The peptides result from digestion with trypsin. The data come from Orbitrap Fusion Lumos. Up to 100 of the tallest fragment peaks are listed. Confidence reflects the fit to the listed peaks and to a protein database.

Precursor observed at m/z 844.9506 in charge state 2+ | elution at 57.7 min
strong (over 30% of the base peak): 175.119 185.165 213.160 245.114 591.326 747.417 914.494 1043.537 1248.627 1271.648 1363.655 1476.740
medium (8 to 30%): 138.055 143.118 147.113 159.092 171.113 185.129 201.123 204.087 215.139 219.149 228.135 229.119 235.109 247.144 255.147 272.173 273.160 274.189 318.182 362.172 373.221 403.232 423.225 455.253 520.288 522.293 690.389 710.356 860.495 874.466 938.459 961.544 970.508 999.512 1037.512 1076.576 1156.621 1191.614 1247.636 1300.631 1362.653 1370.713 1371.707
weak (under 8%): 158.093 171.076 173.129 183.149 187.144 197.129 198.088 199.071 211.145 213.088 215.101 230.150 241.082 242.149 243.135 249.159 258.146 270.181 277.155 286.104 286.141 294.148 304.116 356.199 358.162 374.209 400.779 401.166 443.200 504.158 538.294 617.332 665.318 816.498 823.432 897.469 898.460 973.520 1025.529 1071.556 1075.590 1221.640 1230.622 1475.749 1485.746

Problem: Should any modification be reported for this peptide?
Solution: Yes, the peptide is modified: deamidation on N4 and deamidation on N7.

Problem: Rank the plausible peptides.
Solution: LVLN(+0.98)GDN(+0.98)TLGVAFTPR (0.99)

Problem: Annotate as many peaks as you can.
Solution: 185.165 (a2+), 747.417 (y7+), 1363.655 (y13+), 213.160 (b2+), 591.326 (y5+), 1476.740 (y14+), 1248.627 (y12+), 175.119 (y1+), 1076.576 (y10+), 860.495 (y8+), 961.544 (y9+), 318.182 (internal-VAF), 272.173 (y2+), 520.288 (y4+), 690.389 (y6+), 1191.614 (y11+), 255.147 (y2-NH3+), 228.135 (internal-GVA), 999.512 (b10+), 373.221 (y3+), 286.141 (internal-LN(+0.98)G), 1230.622 (y12-H2O+), 401.166 (internal-LN(+0.98)GD), 158.093 (y1-NH3+), 270.181 (internal-LGV), 356.199 (y3-NH3+)

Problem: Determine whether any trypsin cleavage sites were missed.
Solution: Zero.

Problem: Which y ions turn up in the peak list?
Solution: y1, y2, y3, y4, y5, y6, y7, y8, y9, y10, y11, y12, y13 and y14.

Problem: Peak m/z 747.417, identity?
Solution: That peak, m/z 747.417, is y7+: the last 7 residues (GVAFTPR), charge 1+.